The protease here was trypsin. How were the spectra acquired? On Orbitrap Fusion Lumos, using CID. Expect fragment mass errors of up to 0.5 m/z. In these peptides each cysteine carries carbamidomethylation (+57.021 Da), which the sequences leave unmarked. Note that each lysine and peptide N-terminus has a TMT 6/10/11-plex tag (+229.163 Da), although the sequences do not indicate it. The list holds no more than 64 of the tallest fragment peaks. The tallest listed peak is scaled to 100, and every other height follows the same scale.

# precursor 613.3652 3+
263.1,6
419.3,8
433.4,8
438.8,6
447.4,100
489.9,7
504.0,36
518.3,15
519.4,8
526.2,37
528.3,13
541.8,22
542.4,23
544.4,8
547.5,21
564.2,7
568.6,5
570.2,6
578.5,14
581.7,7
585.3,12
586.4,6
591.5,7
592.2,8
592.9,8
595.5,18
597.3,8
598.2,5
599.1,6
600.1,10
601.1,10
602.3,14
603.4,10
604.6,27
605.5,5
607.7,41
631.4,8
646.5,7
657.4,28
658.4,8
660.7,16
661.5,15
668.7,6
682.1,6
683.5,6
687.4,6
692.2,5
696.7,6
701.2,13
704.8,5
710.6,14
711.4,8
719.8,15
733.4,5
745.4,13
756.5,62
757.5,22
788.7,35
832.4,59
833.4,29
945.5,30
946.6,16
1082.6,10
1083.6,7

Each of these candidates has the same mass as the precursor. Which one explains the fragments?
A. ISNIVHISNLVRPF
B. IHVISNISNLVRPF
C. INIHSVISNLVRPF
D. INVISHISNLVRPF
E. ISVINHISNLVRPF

A, namely ISNIVHISNLVRPF.

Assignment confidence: high, 99%
Fragment matches:
ion	m/z
y2	263.1
y3	419.3
y4	518.3
y5	631.4
y6	745.4
y7	832.4
y8	945.5
y9	1082.6
y9^2	541.8
y10^2	591.5
b3	544.4
b4	657.4
b5	756.5
b6^2	447.4
b7^2	504.0
b8^2	547.5
b9^2	604.6
b10^2	660.7
b11^2	710.6
b12^2	788.7
b12^3	526.2
b9-H2O^2	595.5
precursor-H2O^3	607.7
b4 iso1	658.4
b5 iso1	757.5
y7 iso1	833.4
y8 iso1	946.6
y9 iso1	1083.6